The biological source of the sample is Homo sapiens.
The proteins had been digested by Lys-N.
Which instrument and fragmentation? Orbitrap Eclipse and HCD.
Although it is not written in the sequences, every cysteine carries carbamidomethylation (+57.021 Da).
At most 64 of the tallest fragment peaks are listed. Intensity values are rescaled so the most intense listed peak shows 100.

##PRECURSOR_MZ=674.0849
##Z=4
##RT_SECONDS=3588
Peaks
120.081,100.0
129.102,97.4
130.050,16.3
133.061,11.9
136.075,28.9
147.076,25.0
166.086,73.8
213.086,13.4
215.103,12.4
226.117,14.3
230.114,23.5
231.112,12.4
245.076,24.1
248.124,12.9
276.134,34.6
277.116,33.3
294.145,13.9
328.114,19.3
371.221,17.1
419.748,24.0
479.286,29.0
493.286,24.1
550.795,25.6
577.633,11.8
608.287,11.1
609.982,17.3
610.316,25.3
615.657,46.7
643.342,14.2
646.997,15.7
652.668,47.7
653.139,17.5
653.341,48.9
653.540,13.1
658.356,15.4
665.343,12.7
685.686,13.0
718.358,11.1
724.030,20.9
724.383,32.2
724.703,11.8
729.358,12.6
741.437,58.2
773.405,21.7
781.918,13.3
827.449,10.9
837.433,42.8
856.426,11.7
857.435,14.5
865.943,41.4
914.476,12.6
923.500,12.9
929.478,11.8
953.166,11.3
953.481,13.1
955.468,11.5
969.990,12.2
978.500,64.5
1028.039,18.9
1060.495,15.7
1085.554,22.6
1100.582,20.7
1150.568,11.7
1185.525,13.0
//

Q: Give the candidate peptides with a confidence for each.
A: KSRVVGNPFDSKTEQGPQVDETQF
Est. probability: 99%

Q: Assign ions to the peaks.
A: 120.081 = F immonium; 166.086 = y1; 978.500 = b18^2+; 741.437 = b7; 652.668 = b18^3+; 837.433 = b15^2+; 865.943 = b16^2+; 276.134 = y2-18; 277.116 = y2-17; 550.795 = b10^2+; 610.316 = b17^3+ isotope; 245.076 = int. DE; 493.286 = b9^2+; 419.748 = b8^2+; 230.114 = int. TQ; 1085.554 = b20^2+; 773.405 = b14^2+; 724.030 = b20^3+; 1100.582 = b10; 1028.039 = b19^2+; 609.982 = b17^3+; 371.221 = b7^2+; 658.356 = b12^2+; 857.435 = b16-17^2+; 226.117 = int. PQ; 294.145 = y2; 685.686 = b19^3+; 914.476 = b17^2+; 215.103 = int. VD; 969.990 = b18-17^2+; 577.633 = b16^3+

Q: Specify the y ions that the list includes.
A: y1 and y2.

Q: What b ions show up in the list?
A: b7, b8, b9, b10, b12, b14, b15, b16, b17, b18, b19 and b20.

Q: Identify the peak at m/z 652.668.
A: The ion at m/z 652.668 is b18^3+, corresponding to the first 18 residues (KSRVVGNPFDSKTEQGPQ), charge 3+.